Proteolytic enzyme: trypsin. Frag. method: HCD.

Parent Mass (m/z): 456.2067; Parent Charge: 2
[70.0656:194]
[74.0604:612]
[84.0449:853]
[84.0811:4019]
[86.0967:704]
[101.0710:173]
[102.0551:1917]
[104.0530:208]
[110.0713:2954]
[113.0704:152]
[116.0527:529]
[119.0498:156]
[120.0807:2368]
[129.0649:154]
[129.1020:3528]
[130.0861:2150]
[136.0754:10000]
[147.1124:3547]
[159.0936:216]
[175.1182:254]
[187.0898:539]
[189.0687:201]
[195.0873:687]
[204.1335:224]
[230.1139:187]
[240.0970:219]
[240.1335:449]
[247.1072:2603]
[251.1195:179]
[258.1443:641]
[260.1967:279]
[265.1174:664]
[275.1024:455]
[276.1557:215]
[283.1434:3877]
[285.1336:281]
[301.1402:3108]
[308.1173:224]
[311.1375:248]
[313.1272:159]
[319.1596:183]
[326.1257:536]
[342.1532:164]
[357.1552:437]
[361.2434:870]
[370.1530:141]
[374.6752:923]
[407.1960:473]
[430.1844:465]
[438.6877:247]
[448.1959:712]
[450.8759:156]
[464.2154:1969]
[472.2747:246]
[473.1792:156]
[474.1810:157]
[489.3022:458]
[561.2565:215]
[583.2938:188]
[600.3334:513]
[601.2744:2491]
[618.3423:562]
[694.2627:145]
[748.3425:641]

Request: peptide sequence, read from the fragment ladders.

Precursor at m/z 456.2067 and 2+, hence neutral mass 910.399 Da.

y series, read from the C-terminus, starting from water plus a proton (19.018):
y1 147.1124: +128.0946 = K
y2 276.1557: +129.0433 = E
y3 407.1960: +131.0403 = M
y4 464.2154: +57.0194 = G
y5 601.2744: +137.0590 = H
y6 748.3425: +147.0681 = F
Delta mass, final y ion to intact peptide (MH+): 163.06 = Y

b-ion ladder, read starting at the N-terminus, from a single proton (1.007):
b2 311.1375: +310.1302 = a gap (could be F + Y, in either order)
b3 448.1959: +137.0584 = H

The spectrum is assigned to YFHGMEK, calculated mass 910.401 Da.

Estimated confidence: firm
Fragment annotation:
  84.0449 immonium E-H2O
  84.0811 immonium K-NH3
  102.0551 immonium E
  104.0530 immonium M
  110.0713 immonium H
  120.0807 immonium F
  129.1020 y(1)-H2O
  130.0861 y(1)-NH3
  136.0754 immonium Y
  147.1124 y(1)
  189.0687 internal GM
  195.0873 internal HG
  258.1443 y(2)-H2O
  276.1557 y(2)
  283.1434 a(2)
  285.1336 internal FH
  301.1402 y(5) 2+
  311.1375 b(2)
  326.1257 internal HGM
  342.1532 internal FHG
  374.6752 y(6) 2+
  407.1960 y(3)
  430.1844 b(3)-H2O
  448.1959 b(3)
  464.2154 y(4)
  601.2744 y(5)
  748.3425 y(6)